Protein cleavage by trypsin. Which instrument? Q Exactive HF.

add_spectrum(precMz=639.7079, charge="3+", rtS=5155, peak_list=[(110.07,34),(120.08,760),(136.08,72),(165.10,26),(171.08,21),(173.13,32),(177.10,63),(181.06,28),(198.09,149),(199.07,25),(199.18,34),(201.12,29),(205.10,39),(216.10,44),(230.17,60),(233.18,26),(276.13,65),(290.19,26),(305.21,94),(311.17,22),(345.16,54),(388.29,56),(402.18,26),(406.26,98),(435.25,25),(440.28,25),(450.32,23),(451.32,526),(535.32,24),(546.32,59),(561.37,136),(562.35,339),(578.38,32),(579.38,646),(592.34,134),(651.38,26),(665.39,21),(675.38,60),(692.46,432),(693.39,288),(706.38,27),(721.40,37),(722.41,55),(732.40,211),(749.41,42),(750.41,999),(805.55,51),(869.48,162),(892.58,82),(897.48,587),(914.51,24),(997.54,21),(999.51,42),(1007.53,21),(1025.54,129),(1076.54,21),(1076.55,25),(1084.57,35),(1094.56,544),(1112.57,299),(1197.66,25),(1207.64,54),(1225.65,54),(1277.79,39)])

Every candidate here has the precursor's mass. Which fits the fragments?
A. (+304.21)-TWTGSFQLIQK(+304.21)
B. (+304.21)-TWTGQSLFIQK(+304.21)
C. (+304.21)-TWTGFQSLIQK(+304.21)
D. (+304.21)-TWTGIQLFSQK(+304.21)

C, i.e. (+304.21)-TWTGFQSLIQK(+304.21).

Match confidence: high
Fragment ions:
b_4	750.41
F immonium	120.08
y_2	579.38
b_5	897.48
b_7-H2O	1094.56
y_1	451.32
y_3	692.46
y_2-NH3	562.35
b_7	1112.57
b_3	693.39
b_4-H2O	732.40
a_5	869.48
internal-QS-H2O	198.09
y_2-H2O	561.37
b_2	592.34
b_6	1025.54
b_1	406.26
cleaved tag	305.21
y_5	892.58
internal-FQ	276.13
internal-GF-CO	177.10
b_3-H2O	675.38
b_8-H2O	1207.64
b_8	1225.65
internal-WTG	345.16
y_4	805.55
internal-QS	216.10
internal-GF	205.10
a_7	1084.57
internal-SL-CO	173.13
internal-SL	201.12
y_2^2	290.19
a_8	1197.66
a_3	665.39
b_6-H2O	1007.53
a_6	997.54